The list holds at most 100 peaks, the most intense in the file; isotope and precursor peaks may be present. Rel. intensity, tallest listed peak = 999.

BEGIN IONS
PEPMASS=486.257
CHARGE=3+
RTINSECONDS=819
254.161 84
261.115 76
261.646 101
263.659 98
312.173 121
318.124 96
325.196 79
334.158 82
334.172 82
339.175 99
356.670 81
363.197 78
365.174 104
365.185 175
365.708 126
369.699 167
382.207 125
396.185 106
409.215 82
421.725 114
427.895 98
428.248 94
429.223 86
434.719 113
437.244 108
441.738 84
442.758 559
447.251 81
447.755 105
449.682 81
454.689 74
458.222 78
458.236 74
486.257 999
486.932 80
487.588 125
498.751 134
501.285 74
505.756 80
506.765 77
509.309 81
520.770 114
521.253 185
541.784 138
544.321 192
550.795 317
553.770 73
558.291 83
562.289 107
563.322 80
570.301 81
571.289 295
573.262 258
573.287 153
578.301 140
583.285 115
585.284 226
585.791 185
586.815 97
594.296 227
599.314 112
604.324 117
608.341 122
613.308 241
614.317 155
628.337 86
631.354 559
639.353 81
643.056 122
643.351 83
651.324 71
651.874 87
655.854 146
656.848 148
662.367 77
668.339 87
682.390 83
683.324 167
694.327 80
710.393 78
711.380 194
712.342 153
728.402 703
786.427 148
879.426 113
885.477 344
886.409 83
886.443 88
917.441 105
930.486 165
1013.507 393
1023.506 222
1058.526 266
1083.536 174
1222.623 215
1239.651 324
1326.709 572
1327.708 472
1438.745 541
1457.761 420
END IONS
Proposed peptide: EARTDRPSQQLR
Confidence: 99%
PTMs: none | Theoretical neutral mass: 1455.7542 Da | Share of listed intensity explained: 35% | Backbone bonds with an ion: 8 of 11 | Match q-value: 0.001 | Protein match: Beta-galactosidase (lacZ, P00722) | Position in protein: 42-53 | Protein's organism: Escherichia coli | Neutral mass: 1455.749 Da
What each peak is:
| m/z | ion |
|---|---|
| 339.175 | b3-18 |
| 356.670 | b6-17^2 |
| 365.185 | b6^2 |
| 442.758 | y7^2 |
| 458.236 | b4 |
| 486.257 | p^3 |
| 521.253 | b9^2 |
| 541.784 | y9-18^2 |
| 544.321 | y4 |
| 550.795 | y9^2 |
| 573.262 | b5 |
| 585.284 | b10^2 |
| 631.354 | y5 |
| 655.854 | y11-17^2 |
| 710.393 | y6-18 |
| 711.380 | y6-17 |
| 712.342 | b6-17 |
| 728.402 | y6 |
| 1023.506 | b9-18 |
| 1083.536 | y9-17 |
| 1239.651 | y10-17 |

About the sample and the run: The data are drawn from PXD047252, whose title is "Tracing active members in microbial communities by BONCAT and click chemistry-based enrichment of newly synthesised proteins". Species in the dataset: Saccharomyces cerevisiae and Escherichia coli str. K-12 substr. W3110. Experimental condition: extract: newly synthesised protein eluate (amino acid-blocked streptavidin beads). Digest: trypsin. MS used: Bruker Daltonics timsTOF series.